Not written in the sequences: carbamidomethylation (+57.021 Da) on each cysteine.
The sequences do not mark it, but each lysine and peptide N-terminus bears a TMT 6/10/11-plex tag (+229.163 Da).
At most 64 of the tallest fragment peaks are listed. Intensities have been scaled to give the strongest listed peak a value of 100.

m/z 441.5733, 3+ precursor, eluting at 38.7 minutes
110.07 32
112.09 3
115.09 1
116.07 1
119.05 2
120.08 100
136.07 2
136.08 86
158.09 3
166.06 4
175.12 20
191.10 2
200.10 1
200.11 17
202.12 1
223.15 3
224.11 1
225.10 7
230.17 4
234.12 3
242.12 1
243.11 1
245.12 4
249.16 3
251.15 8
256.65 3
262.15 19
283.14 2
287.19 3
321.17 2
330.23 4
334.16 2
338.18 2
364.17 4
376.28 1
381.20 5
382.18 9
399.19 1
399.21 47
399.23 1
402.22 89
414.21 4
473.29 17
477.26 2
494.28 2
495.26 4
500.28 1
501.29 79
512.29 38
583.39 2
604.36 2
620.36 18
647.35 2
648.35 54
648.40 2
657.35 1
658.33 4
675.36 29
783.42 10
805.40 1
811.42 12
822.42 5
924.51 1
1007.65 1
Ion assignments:
- y1+, 175.12
- y2+, 262.15
- y3+, 399.21
- y3++, 200.11
- y4+, 512.29
- y4++, 256.65
- y5+, 675.36
- y5++, 338.18
- y6+, 822.42
- b1+, 287.19
- b2+, 402.22
- b3+, 501.29
- b4+, 648.35
- b5+, 811.42
- b6+, 924.51
- y1-NH3+, 158.09
- y2-NH3+, 245.12
- y3-H2O+, 381.20
- y3-NH3+, 382.18
- y3-H2O++, 191.10
- y4-H2O+, 494.28
- y4-NH3+, 495.26
- y5-H2O+, 657.35
- y5-NH3+, 658.33
- y6-NH3+, 805.40
- a3+, 473.29
- a4+, 620.36
- a5+, 783.42
- internal LH-CO, 223.15
- internal HS, 225.10
- internal LH, 251.15
- internal YLH, 414.21
- Imm-H, 110.07
- Imm-R-NH3, 112.09
- Imm-F, 120.08
- Imm-Y, 136.08
- intact tag, 230.17
Assignment: GDVFYLHSR (high, 99%)
Mods: only the fixed ones
Molecular formula: C58[13C]4H92N15[15N]O16
Theoretical neutral mass: 1321.6982 Da
Explained intensity: 93%
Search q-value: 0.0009
Residues whose order the peaks leave open: none

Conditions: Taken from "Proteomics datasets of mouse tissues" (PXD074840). The specimen is from Mus musculus. The sample: strain: C57BL/6N; sex: male and female mixed in TMT set. Cleavage enzyme: trypsin. Fragmentation: HCD; instrument: Orbitrap Exploris 240.